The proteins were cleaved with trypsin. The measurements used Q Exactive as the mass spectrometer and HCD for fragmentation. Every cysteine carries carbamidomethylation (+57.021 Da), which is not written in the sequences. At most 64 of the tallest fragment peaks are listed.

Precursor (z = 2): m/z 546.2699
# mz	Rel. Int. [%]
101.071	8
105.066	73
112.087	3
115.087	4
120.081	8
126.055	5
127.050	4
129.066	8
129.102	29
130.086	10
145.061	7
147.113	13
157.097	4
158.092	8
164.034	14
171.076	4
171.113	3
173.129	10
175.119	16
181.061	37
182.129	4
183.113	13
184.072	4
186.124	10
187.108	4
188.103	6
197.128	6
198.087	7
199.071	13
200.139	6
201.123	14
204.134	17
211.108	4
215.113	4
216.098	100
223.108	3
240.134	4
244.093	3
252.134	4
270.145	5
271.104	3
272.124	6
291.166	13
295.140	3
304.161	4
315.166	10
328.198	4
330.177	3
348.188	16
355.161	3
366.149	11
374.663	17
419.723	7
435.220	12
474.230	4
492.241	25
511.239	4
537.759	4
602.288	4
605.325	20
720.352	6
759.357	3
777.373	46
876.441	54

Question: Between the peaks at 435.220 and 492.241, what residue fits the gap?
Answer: Difference 57.021, in line with glycine (G) (residue mass 57.021).

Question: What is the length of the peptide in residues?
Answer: Number of residues: 12.

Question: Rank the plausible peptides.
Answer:
* SQVGDLGSGSGK [high]

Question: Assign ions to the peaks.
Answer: 101.07 = imm Q; 127.05 = int(GS-H2O); 129.10 = y1-H2O; 130.09 = y1-NH3; 145.06 = int(GS); 147.11 = y1; 157.10 = int(VG); 171.11 = int(LG); 186.12 = y2-H2O; 187.11 = y2-NH3; 188.10 = a2; 198.09 = b2-H2O; 199.07 = b2-NH3; 204.13 = y2; 216.10 = b2; 272.12 = int(VGD); 291.17 = y3; 315.17 = b3; 330.18 = y4-H2O; 348.19 = y4; 355.16 = b4-NH3; 435.22 = y5; 474.23 = y6-H2O; 492.24 = y6; 537.76 = prec-NH3++; 605.33 = y7; 720.35 = y8; 759.36 = y9-H2O; 777.37 = y9; 876.44 = y10

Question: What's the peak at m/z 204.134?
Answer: The ion at m/z 204.134 is y2, corresponding to the last 2 residues (GK), charge 1+.

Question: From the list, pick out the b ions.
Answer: b2 and b3.